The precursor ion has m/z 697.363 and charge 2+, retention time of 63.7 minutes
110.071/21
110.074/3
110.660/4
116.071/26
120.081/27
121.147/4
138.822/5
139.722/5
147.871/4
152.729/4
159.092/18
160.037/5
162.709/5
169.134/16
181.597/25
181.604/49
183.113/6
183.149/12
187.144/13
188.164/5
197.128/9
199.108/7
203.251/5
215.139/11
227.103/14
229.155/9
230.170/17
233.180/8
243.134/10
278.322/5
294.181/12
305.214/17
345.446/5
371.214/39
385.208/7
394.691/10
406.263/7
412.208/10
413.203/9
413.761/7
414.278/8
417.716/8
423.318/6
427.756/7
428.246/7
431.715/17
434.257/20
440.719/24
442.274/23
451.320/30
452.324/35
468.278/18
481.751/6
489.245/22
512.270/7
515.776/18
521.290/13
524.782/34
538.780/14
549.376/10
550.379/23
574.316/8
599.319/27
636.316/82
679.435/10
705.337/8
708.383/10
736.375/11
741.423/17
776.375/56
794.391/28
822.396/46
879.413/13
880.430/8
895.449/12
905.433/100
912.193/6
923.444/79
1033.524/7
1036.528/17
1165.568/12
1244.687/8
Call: [TMTpro]-ESDWTIELP, probability 0.99
Mods: a TMTpro tag on the N-terminus; Molecular formula: C57[13C]7H97N11[15N]2O21; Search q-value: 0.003; Observed mass: 1392.711 Da; Specificity: one end was not made by the enzyme; Residues the ladder does not order: none
Ion assignments: 116.071 y1; 159.092 immonium W; 229.155 y2; 305.214 whole tag; 406.263 a1; 434.257 b1; 521.290 b2; 636.316 b3; 822.396 b4; 895.449 a5; 905.433 b5-18; 923.444 b5; 1036.528 b6; 1165.568 b7

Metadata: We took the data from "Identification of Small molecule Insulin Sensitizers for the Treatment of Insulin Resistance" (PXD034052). Source organism: Mus musculus. Experimental condition: multiplex: pooled TMTpro-16plex channels of mixed experimental conditions. The digestion used trypsin. Fragment spectra were generated by HCD and measured on Orbitrap Eclipse.